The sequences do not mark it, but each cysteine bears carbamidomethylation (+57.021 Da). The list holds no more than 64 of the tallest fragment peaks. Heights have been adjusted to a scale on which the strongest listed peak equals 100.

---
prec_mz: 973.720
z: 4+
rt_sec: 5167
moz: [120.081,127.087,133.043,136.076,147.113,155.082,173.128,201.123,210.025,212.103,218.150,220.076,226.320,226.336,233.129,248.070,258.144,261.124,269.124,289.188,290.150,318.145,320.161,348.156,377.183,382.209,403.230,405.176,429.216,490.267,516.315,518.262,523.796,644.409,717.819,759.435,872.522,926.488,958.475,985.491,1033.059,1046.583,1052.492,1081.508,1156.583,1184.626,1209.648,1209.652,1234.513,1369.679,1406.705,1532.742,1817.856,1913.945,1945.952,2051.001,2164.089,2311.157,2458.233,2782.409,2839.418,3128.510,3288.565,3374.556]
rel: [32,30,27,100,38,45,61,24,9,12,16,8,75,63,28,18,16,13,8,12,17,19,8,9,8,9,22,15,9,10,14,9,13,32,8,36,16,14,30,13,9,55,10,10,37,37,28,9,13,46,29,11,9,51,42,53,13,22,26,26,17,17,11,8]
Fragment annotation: 147.113 [y1], 218.150 [y2], 289.188 [y3], 403.230 [y4], 516.315 [y5], 644.409 [y6], 759.435 [y7], 872.522 [y8], 1046.583 [y10], 523.796 [y10^2], 1209.648 [y11], 1369.679 [y12], 1532.742 [y13], 1913.945 [y17], 2051.001 [y18], 2164.089 [y19], 2311.157 [y20], 2458.233 [y21], 2782.409 [y24], 2839.418 [y25], 1817.856 [y32^2], 201.123 [b2], 258.144 [b3], 518.262 [b5], 173.128 [a2], 490.267 [a5], 127.087 [int(GP-CO)], 155.082 [int(GP)], 212.103 [int(PN)], 220.076 [int(SC-CO)], 233.129 [int(PY-CO)], 248.070 [int(SC)], 261.124 [int(PY)], 269.124 [int(NGP)], 318.145 [int(GPY)], 348.156 [int(PYS)], 382.209 [int(GPNL)], 405.176 [int(GPYS)], 120.081 [immonium F], 133.043 [immonium C(cam)], 136.076 [immonium Y]
Candidate sequences: {"SLGPYSCSSNGPNLFFIHGPNLYCYSSIDKLNAAK": 0.99}
Monoisotopic mass: 3890.8396 Da
Intensity explained: 68%
Bonds covered: 22 of 34
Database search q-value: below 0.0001
From protein: Hemopexin (Hpx, P20059)
Residues: 410-444
Organism: Rattus norvegicus
Order not shown by the fragments: S1-L2, P4-Y5, S6-N10, P12-L14, G19-L22

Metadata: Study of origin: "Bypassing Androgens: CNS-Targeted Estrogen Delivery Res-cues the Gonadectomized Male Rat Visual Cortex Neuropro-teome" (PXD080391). Source species: Rattus norvegicus. The study asks how androgen deprivation by orchiectomy changes the visual cortex proteome of male Brown Norway rats. It also tests whether brain-targeted estradiol delivery from DHED prodrug eye drops reverses these changes. The discovery comparison is intact (naive) versus orchiectomized rats, n=5 each; a second set compares orchiectomized rats given DHED or vehicle eye drops for 21 days. Recorded for this sample: strain: Brown Norway; material: visual cortex. Protein digestion was performed with trypsin. The mass spectrometer was Orbitrap Exploris 480.